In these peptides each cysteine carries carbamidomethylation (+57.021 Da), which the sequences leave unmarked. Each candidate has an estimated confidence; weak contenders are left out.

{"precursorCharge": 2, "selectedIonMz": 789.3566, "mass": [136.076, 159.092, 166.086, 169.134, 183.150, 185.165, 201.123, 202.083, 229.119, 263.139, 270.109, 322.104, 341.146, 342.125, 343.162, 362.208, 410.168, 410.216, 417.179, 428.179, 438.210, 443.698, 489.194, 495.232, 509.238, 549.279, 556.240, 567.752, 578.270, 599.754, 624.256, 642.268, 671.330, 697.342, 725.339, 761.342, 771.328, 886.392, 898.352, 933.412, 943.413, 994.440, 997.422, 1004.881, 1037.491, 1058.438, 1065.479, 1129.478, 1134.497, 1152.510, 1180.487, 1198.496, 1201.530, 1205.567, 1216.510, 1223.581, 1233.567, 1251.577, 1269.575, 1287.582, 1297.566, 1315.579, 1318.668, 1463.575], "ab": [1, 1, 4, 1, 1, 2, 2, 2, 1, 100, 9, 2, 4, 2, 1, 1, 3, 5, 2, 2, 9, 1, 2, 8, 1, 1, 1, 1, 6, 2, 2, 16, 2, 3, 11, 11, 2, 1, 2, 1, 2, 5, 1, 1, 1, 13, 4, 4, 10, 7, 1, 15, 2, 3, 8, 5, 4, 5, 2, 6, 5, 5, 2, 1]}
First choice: SNVHGM[Oxidation]FPGDASVPF [0.99]
Theoretical neutral mass: 1576.6980 Da
Precursor mass error: +0.4 ppm
Share of listed intensity explained: 78%
Protein: RRM domain-containing protein (sup-46, Q9XVS2)
Protein's organism: Caenorhabditis elegans
Residues whose order the peaks leave open: S1-N2, V3-H4, F7-P8
Fragment matches: 166.086: y1, 202.083: b2, 263.139: y2, 270.109: int PGD, 341.146: int PGDA, 342.125: int HGM[Oxidation], 362.208: y3, 410.216: a4, 417.179: int FPGD, 428.179: int PGDAS, 438.210: b4, 443.698: b8^2+, 489.194: int HGM[Oxidation]F, 495.232: b5, 556.240: b11-18^2+, 578.270: b6-64, 599.754: b12-18^2+, 624.256: b6-18, 642.268: b6, 725.339: b7-64, 771.328: b7-18, 886.392: b8, 943.413: b9, 994.440: b10-64, 1058.438: b10, 1065.479: y10-18, 1129.478: b11, 1152.510: b12-64, 1198.496: b12-18, 1216.510: b12, 1251.577: b13-64, 1287.582: a13, 1297.566: b13-18, 1315.579: b13

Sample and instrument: Species sampled: Caenorhabditis elegans. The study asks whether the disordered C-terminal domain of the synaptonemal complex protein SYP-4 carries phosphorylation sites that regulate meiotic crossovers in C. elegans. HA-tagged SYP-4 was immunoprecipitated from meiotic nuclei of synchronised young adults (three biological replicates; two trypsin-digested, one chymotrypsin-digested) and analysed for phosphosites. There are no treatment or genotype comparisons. Sample details: strain: syp-4::ha(ie29); gfp::cosa-1(meIs8); genotype: HA-tagged SYP-4, GFP-tagged COSA-1; material: meiotic nuclei from germline; time: young adult (48 hours after L1); medium: peptone-enriched nematode growth medium with E. coli OP50; treatment: bait: anti-HA antibody (SYP-4::HA); extract: anti-HA immunoprecipitation, in-gel digestion. Enzymatic digestion was performed using chymotrypsin.